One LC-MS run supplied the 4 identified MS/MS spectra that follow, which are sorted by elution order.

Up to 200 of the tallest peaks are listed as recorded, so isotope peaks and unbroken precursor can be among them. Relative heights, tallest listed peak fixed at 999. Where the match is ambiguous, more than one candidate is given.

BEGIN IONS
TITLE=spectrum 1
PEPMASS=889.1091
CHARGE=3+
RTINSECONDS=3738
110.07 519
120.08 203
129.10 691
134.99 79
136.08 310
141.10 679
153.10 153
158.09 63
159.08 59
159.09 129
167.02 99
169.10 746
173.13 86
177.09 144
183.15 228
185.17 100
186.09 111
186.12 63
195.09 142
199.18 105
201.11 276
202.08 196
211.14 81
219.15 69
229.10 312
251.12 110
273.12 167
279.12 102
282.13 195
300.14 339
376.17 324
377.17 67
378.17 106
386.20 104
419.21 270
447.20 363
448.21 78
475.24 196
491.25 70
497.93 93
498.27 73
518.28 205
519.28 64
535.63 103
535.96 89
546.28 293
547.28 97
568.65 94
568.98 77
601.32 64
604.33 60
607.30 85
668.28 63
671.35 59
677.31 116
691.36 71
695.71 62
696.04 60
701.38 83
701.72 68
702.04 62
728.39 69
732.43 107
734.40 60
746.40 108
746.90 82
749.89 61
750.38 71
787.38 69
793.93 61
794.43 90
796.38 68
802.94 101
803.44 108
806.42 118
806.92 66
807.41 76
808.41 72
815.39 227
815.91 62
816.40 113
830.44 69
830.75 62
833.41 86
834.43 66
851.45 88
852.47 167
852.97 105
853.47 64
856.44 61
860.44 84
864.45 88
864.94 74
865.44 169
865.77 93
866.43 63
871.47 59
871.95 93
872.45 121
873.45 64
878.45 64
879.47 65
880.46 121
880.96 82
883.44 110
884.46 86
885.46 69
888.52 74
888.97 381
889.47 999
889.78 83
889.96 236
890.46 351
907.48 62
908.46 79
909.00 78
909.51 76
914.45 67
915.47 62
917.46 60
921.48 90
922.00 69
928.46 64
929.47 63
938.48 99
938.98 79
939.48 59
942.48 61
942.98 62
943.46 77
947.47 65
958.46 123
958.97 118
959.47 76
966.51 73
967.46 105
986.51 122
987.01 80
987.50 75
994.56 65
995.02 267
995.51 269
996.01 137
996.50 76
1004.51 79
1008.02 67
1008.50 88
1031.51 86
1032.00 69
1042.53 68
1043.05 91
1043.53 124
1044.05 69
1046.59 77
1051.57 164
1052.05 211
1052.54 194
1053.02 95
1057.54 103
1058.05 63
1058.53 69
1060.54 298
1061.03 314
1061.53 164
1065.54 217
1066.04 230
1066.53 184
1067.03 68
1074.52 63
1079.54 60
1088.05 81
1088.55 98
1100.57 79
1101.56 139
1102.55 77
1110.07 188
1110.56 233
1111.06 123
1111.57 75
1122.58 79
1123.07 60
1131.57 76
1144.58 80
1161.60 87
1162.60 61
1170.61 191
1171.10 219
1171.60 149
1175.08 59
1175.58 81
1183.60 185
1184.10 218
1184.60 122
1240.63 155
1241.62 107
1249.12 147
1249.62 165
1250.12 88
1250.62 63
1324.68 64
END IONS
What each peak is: imm H 110.07; imm F 120.08; imm Y 136.08; a2+ 141.10; int(NA-CO) 158.09; y2-H2O+ 159.08; b2+ 169.10; y2+ 177.09; int(NA) 186.09; int(PM-CO) 201.11; int(NS) 202.08; int(PM) 229.10; int(MF-CO) 251.12; y3-H2O+ 273.12; int(MF) 279.12; b3-H2O+ 282.13; b3+ 300.14; int(PMF) 376.17; int(PMF) isotope 377.17; y4+ 378.17; int(ISNA) 386.20; a4+ 419.21; b4+ 447.20; b4+ isotope 448.21; int(PMFV) 475.24; y5+ 491.25; a5+ 518.28; a5+ isotope 519.28; b5+ 546.28; b5+ isotope 547.28; y6+ 604.33; b6+ 677.31; y7+ 732.43; b8-H2O+ 815.39; b8-H2O+ isotope 816.40; b8+ 833.41; precursor-NH3+++ 883.44; y16-NH3++ 908.46; b9+ 947.47; b17-H2O++ 958.46; b17-H2O++ isotope 958.97; b17-H2O++ 2nd isotope 959.47; y17++ 966.51; b17++ 967.46; y18-NH3++ 986.51; y18-NH3++ isotope 987.01; y18++ 995.02; y18++ isotope 995.51; y18++ 2nd isotope 996.01; b18++ 1031.51; y10+ 1046.59; y19++ 1060.54; y19++ isotope 1061.03; y19++ 2nd isotope 1061.53; b19-NH3++ 1079.54; b19++ 1088.05; b19++ isotope 1088.55; y20-NH3++ 1101.56; y20++ 1110.07; y20++ isotope 1110.56; y20++ 2nd isotope 1111.06; y20++ 3rd isotope 1111.57; b20++ 1144.58; y11+ 1161.60; y21-NH3++ 1175.08; y21-NH3++ isotope 1175.58; y21++ 1183.60; y21++ isotope 1184.10; y21++ 2nd isotope 1184.60; y22-NH3++ 1240.63; y22++ 1249.12; y22++ isotope 1249.62; y22++ 2nd isotope 1250.12; y22++ 3rd isotope 1250.62; y12+ 1324.68
Interpretation: APMFVMGVNHEKYDNSLKIISNAS (99%)

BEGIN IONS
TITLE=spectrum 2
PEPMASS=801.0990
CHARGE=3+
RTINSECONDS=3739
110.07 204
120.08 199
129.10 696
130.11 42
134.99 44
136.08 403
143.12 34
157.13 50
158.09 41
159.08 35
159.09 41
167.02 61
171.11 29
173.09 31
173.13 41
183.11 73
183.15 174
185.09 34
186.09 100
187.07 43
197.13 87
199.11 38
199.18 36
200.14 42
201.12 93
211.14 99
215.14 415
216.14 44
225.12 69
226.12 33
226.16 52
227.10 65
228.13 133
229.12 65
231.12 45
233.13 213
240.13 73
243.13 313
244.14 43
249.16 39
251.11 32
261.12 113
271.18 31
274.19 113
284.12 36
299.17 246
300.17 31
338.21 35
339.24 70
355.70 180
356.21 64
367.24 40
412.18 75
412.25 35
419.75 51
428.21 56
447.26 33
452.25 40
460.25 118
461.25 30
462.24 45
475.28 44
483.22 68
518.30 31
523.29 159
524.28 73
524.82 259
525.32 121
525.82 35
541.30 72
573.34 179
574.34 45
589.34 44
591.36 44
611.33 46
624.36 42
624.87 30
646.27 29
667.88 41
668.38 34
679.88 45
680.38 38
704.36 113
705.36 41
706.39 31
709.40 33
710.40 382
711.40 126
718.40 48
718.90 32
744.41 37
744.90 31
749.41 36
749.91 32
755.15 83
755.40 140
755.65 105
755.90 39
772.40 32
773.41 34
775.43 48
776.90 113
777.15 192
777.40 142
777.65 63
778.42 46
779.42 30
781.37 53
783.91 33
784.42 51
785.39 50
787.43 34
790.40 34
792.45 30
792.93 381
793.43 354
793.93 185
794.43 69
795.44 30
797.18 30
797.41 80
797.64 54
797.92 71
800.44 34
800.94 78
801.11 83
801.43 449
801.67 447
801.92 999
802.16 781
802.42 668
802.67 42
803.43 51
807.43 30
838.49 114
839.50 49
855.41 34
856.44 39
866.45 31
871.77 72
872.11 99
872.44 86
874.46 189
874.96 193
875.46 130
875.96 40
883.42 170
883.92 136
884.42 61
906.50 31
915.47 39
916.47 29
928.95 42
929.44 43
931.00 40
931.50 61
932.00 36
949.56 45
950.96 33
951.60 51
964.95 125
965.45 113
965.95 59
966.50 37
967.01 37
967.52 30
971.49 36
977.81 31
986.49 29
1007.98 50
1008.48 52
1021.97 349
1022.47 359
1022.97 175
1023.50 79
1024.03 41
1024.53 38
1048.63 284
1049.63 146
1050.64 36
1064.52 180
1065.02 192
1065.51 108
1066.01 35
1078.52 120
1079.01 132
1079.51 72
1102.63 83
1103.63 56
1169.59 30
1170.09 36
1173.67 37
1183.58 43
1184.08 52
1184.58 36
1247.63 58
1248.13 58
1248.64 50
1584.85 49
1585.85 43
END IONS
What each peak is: imm Y 136.08; a2+ 215.14; a2+ isotope 216.14; b2-H2O+ 225.12; b2+ 243.13; b2+ isotope 244.14; y2+ 251.11; int(PEG) 284.12; int(INA) 299.17; b3-H2O+ 338.21; int(PEGQ) 412.18; int(LINA) 412.25; b4-H2O+ 452.25; int(NALY) 462.24; int(PEGQA) 483.22; b5-H2O+ 523.29; b5+ 541.30; y13++ 679.88; y13++ isotope 680.38; y7+ 778.42; y7+ isotope 779.42; y15-H2O++ 783.91; y15-NH3++ 784.42; y15++ 792.93; y15++ isotope 793.43; y15++ 2nd isotope 793.93; y15++ 3rd isotope 794.43; y16++ 874.46; y16++ isotope 874.96; y16++ 2nd isotope 875.46; y16++ 3rd isotope 875.96; y17++ 931.00; y17++ isotope 931.50; y17++ 2nd isotope 932.00; y10+ 1102.63; y10+ isotope 1103.63; y11+ 1173.67; y15+ 1584.85; y15+ isotope 1585.85
Interpretation: ELINALYPEGQAPVKKIQASTM (90%)

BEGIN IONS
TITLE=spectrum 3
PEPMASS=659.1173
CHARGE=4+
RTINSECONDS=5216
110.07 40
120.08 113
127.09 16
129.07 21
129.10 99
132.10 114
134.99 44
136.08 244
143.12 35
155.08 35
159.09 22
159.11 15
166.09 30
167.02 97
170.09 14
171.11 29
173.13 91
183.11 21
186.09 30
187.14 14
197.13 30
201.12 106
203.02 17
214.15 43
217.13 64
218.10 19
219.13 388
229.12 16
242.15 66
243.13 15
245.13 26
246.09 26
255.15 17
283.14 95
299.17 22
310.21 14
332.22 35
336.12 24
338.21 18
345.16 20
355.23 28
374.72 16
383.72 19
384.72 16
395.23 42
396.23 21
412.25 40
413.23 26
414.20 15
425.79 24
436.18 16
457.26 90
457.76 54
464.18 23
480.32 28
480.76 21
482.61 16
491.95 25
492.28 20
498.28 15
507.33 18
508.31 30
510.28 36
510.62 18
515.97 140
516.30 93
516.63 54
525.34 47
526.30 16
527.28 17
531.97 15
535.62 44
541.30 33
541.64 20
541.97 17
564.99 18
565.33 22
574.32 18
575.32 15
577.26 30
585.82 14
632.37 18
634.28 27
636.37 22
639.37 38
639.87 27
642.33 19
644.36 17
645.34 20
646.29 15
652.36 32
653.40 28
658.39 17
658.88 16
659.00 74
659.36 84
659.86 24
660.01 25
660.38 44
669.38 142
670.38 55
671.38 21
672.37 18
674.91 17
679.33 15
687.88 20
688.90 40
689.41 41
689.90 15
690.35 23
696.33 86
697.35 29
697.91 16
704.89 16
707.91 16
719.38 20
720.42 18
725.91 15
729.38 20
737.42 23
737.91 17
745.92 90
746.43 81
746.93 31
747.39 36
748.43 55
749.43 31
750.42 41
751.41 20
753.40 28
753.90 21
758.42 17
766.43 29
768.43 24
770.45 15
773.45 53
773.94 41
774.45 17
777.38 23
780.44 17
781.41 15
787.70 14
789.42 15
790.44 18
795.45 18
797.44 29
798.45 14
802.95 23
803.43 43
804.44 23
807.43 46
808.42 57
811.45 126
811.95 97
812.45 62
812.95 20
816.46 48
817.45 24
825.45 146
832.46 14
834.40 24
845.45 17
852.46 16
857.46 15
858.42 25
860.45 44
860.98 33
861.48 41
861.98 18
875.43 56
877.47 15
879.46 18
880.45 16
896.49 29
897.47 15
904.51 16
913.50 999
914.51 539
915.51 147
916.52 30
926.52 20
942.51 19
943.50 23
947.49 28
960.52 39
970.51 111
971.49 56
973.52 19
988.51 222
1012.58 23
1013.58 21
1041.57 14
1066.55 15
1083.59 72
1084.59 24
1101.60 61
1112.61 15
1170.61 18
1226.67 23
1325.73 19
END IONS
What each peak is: imm H 110.07; imm F 120.08; a2+ 127.09; b2+ 155.08; y1+ 166.09; a3+ 255.15; b3+ 283.14; int(GQL) 299.17; int(VNM) 345.16; b4+ 396.23; int(LNAD) 414.20; y7++ 457.26; y7++ isotope 457.76; int(PFPR) 498.28; b15+++ 541.30; b16+++ 574.32; b12++ 639.37; b12++ isotope 639.87; y5-NH3+ 652.36; y5+ 669.38; b13++ 688.90; b13++ isotope 689.41; b7+ 696.33; b14-NH3++ 737.42; b14-NH3++ isotope 737.91; b14++ 745.92; b14++ isotope 746.43; b14++ 2nd isotope 746.93; int(PFPRLH) 748.43; int(PFPRLH) isotope 749.43; b15++ 811.45; b15++ isotope 811.95; b15++ 2nd isotope 812.45; b15++ 3rd isotope 812.95; y6+ 816.46; b16-NH3++ 852.46; b16++ 860.98; b16++ isotope 861.48; b16++ 2nd isotope 861.98; y7-NH3+ 896.49; y15-NH3++ 904.51; y7+ 913.50; y7+ isotope 914.51; y7+ 2nd isotope 915.51; y7+ 3rd isotope 916.52; y8+ 1012.58; y8+ isotope 1013.58
Interpretation: PGQLNADLRKLAVNMVPFPRLHF (99%)

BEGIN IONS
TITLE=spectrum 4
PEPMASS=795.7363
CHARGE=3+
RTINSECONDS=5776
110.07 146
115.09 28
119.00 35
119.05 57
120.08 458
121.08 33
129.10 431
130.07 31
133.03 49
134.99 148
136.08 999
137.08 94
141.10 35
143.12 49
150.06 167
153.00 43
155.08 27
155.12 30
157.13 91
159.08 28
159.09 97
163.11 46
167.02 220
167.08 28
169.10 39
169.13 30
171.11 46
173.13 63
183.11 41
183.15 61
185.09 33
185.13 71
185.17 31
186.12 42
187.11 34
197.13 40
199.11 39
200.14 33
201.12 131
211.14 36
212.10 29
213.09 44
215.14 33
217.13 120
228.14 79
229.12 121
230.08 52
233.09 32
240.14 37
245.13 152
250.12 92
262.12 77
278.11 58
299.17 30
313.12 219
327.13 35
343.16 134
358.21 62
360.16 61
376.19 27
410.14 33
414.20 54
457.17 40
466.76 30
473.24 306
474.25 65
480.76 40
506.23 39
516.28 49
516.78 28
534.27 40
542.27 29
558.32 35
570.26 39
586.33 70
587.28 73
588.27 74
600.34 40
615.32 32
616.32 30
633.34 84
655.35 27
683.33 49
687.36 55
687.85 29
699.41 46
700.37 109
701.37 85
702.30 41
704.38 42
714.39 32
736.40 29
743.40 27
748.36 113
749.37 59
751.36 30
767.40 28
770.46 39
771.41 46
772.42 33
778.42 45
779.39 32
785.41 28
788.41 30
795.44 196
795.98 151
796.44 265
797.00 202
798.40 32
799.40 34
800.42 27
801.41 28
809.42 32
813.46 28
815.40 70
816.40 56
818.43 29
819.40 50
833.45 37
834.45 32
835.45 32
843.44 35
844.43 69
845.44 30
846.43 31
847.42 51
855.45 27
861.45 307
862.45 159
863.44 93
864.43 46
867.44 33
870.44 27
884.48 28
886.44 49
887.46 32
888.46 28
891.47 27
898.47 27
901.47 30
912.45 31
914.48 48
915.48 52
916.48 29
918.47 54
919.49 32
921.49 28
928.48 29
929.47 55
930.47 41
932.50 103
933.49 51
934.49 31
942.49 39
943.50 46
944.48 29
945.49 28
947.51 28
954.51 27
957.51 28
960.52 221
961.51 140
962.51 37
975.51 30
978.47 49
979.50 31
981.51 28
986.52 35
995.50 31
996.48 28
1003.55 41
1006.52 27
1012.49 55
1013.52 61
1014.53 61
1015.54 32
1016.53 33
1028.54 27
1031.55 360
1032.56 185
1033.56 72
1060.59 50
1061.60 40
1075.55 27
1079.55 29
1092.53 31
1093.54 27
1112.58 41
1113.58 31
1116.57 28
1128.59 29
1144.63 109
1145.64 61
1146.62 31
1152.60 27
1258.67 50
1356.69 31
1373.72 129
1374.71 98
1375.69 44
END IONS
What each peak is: imm F 120.08; imm F isotope 121.08; imm Y 136.08; imm Y isotope 137.08; int(VA-CO) 143.12; y1+ 150.06; int(AI-CO) 157.13; int(VA) 171.11; int(DP-CO) 185.09; int(AI) 185.13; int(GK) 186.12; int(IN-CO) 200.14; int(DI-CO) 201.12; int(DP) 213.09; int(PF-CO) 217.13; int(IN) 228.14; int(DI) 229.12; int(ND) 230.08; int(PF) 245.13; int(NY-CO) 250.12; b2+ 262.12; int(NY) 278.11; int(AIN) 299.17; y2+ 313.12; int(NDP) 327.13; int(IND) 343.16; int(PFI) 358.21; int(DPF) 360.16; int(FID) 376.19; y3-NH3+ 410.14; int(AIND) 414.20; int(DPFI) 473.24; b9++ 480.76; int(DLNY) 506.23; b10++ 516.28; b10++ isotope 516.78; b5+ 534.27; int(PFIDL) 586.33; b6-H2O+ 615.32; b6+ 633.34; b13++ 687.36; int(PFIDLN) 700.37; int(PFIDLN) isotope 701.37; b7+ 748.36; b7+ isotope 749.37; b15-H2O++ 800.42; b15++ 809.42; a8+ 833.45; a8+ isotope 834.45; a8+ 2nd isotope 835.45; b8-H2O+ 843.44; b8-NH3+ 844.43; b8-NH3+ isotope 845.44; b8-NH3+ 2nd isotope 846.43; b8+ 861.45; b8+ isotope 862.45; b17-H2O++ 914.48; b9-H2O+ 942.49; b9-NH3+ 943.50; b9+ 960.52; b9+ isotope 961.51; b9+ 2nd isotope 962.51; y17-H2O++ 981.51; a10+ 1003.55; y8+ 1012.49; b10+ 1031.55; b10+ isotope 1032.56; b10+ 2nd isotope 1033.56; b11+ 1144.63; b11+ isotope 1145.64; b12+ 1258.67; b13-NH3+ 1356.69; b13+ 1373.72
Interpretation: FNSGKVDIVAINDPFIDLNYM (90%)

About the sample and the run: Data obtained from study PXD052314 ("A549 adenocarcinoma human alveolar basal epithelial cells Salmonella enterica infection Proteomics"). Organisms in this study: Escherichia coli and Homo sapiens. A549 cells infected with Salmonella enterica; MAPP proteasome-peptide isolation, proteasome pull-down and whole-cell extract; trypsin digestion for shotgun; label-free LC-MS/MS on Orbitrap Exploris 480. Sample conditions: strain: A549; material: cells. Was there a digestion step? No, the peptides were measured without protease treatment. Setup: Orbitrap Exploris 480, HCD.